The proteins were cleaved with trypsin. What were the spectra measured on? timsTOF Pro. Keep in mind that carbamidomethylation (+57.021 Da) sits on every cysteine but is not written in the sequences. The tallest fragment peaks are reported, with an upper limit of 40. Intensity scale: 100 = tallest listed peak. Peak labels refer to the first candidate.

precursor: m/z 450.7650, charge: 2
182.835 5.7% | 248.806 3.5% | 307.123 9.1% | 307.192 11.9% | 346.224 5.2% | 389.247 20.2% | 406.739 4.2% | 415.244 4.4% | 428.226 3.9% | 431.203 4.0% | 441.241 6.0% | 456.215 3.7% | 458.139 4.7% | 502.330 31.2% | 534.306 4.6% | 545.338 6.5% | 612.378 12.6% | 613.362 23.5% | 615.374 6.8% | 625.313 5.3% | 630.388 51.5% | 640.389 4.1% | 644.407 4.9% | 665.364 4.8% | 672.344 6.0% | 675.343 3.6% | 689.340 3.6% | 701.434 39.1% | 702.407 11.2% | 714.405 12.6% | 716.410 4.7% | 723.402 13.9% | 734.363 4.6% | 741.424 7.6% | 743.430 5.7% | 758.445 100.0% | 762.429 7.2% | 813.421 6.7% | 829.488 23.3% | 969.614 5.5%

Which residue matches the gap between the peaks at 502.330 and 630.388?
The residue mass of glutamine (Q) is 128.059, which matches the gap of 128.058.

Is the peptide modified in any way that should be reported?
None to report.

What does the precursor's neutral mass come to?
Evaluating 2 × (m/z − 1.00728) gives 899.515 Da.

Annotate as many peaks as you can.
ion	m/z
y3	389.247
y4	502.330
y5	630.388
y7	758.445
y8	829.488
y8++	415.244
y5-H2O	612.378
y5-NH3	613.362
y7-NH3	741.424

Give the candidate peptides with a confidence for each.
AAGAQLTLR
Reliability: very strong, 99%